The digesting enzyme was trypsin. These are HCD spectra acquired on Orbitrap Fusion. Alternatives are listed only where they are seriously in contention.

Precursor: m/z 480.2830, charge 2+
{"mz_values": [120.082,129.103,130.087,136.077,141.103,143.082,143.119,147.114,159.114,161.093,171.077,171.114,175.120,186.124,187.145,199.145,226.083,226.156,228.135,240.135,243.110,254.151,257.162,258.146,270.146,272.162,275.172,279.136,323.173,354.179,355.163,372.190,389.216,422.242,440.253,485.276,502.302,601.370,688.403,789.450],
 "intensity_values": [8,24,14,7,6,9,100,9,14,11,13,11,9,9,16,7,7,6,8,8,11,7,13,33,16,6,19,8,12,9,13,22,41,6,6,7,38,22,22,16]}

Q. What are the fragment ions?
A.
y1-H2O 129.10
y1-NH3 130.09
a2 143.12
y1 147.11
b2 171.11
internal IN 228.14
internal NQ 243.11
b3-H2O 254.15
y2-H2O 257.16
y2-NH3 258.15
b3 272.16
y2 275.17
y3-NH3 372.19
y3 389.22
b5-H2O 440.25
y4-NH3 485.28
y4 502.30
y5 601.37
y6 688.40
y7 789.45

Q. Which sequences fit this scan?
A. GLTSVINQK
Probability correct: 99%

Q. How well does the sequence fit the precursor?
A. The expected m/z is 480.2796, making the error +7.0 ppm.